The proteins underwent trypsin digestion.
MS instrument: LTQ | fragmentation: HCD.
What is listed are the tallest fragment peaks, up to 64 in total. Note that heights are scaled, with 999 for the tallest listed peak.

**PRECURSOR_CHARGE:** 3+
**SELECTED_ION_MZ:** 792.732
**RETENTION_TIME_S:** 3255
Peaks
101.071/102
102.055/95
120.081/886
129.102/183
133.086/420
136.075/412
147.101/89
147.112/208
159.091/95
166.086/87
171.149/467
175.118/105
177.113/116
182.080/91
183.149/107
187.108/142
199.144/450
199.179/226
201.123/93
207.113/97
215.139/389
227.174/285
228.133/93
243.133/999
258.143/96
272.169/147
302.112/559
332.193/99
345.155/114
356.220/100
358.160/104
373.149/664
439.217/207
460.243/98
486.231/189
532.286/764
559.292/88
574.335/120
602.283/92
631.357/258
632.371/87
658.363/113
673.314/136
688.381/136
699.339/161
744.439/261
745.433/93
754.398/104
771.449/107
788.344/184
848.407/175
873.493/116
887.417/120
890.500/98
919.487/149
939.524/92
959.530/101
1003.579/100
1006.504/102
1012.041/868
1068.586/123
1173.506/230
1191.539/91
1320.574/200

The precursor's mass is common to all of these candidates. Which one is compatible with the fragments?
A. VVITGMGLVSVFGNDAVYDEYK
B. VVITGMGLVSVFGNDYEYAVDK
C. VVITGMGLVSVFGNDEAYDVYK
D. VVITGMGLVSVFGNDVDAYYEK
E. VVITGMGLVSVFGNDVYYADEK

D fits best.

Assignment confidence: 99%
What each peak is:
120.081,Imm-F
171.149,a2
199.144,b2
136.075,Imm-Y
1173.506,y10
147.112,y1
439.217,y3
1320.574,y11
788.344,y6
129.102,y1-H2O
673.314,y5
887.417,y7
658.363,b7
771.449,b8
258.143,y2-H2O
102.055,Imm-E
602.283,y4
939.524,b10-H2O
Probably mixed in: MGAAVGQDC(+57.02)ALLDEVC(+57.02)GWINAK, 3+, precursor 793.37. Ions: y3 332.193, y5 631.357, y6 688.381, y7 848.407, y10 1191.539